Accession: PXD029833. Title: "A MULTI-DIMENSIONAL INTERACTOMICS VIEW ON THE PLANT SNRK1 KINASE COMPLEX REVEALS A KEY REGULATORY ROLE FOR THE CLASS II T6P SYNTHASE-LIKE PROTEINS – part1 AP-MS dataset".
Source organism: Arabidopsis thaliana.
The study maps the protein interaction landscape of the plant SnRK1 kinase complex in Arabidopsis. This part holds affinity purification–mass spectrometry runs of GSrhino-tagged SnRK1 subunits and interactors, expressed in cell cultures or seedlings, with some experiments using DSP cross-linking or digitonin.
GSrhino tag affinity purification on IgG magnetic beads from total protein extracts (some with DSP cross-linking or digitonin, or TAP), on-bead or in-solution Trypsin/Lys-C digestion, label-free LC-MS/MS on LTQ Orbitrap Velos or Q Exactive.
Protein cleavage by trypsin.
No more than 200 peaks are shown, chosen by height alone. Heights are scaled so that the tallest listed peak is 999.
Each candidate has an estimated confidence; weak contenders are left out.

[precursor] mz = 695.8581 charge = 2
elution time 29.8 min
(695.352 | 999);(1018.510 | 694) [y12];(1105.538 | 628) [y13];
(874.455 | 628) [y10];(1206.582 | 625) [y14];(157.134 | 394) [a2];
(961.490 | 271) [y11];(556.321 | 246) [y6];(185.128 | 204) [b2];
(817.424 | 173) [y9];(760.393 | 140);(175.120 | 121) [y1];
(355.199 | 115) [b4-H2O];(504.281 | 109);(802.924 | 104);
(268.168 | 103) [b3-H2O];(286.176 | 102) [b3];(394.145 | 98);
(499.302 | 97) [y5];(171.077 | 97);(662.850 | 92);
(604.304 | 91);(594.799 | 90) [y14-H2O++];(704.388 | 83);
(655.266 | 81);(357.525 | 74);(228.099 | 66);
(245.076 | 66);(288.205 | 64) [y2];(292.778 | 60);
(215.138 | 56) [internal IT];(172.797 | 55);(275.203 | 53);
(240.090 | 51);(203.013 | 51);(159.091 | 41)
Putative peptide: AITSGSGGGFGPGGIR 99%
Mods: none
Formula: C59H95N19O20
Monoisotopic mass: 1389.7001 Da
Bond coverage: 10 of 15
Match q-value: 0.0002
Order not fixed by the main ion series: A1-I2, G8-F10, P12-G14